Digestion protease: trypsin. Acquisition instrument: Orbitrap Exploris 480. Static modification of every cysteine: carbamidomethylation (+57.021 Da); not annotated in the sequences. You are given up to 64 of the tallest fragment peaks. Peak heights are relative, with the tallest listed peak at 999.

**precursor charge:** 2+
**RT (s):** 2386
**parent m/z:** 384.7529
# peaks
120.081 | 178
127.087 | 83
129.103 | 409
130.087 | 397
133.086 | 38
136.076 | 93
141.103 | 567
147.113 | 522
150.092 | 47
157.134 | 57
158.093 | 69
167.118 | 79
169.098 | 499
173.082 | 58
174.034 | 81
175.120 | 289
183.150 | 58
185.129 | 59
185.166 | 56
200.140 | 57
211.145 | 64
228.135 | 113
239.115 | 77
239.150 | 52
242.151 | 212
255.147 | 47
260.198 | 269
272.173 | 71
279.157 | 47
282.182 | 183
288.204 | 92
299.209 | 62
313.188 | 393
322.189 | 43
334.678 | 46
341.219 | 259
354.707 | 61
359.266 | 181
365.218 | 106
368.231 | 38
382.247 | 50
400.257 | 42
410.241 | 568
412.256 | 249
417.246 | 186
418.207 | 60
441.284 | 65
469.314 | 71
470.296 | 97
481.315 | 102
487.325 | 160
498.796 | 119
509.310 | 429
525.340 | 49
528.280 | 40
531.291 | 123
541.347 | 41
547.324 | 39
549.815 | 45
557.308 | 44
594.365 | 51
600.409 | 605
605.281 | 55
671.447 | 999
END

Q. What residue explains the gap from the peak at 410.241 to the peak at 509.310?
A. A gap of 99.069 fits valine (V), residue mass 99.068.

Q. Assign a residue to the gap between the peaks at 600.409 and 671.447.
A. A difference of 71.038 is observed; it matches alanine (A), residue mass 71.037.

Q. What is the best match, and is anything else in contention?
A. PAIQVIK
Reliability: 98%

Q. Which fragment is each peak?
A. [(129.103, "y(1)-H2O"), (130.087, "y(1)-NH3"), (141.103, "a(2)"), (147.113, "y(1)"), (157.134, "internal AI-CO"), (169.098, "b(2)"), (185.129, "internal AI"), (200.140, "internal QV-CO"), (228.135, "internal QV"), (242.151, "internal IQ"), (260.198, "y(2)"), (282.182, "b(3)"), (313.188, "internal AIQ"), (341.219, "internal IQV"), (359.266, "y(3)"), (382.247, "a(4)"), (410.241, "b(4)"), (412.256, "internal AIQV"), (469.314, "y(4)-H2O"), (470.296, "y(4)-NH3"), (481.315, "a(5)"), (487.325, "y(4)"), (509.310, "b(5)"), (600.409, "y(5)"), (671.447, "y(6)")]

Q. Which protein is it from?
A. Uncharacterized protein (CHLRE_16g657350v5, A8J8I4), residues 85 to 91; the same sequence is also encoded elsewhere (other genes: 1).

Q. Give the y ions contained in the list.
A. y1, y2, y3, y4, y5 and y6.

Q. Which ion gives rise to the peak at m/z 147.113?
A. m/z 147.113 is labelled y(1), which refers to the last residue (K), charge 1+.

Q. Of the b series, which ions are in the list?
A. b2, b3, b4 and b5.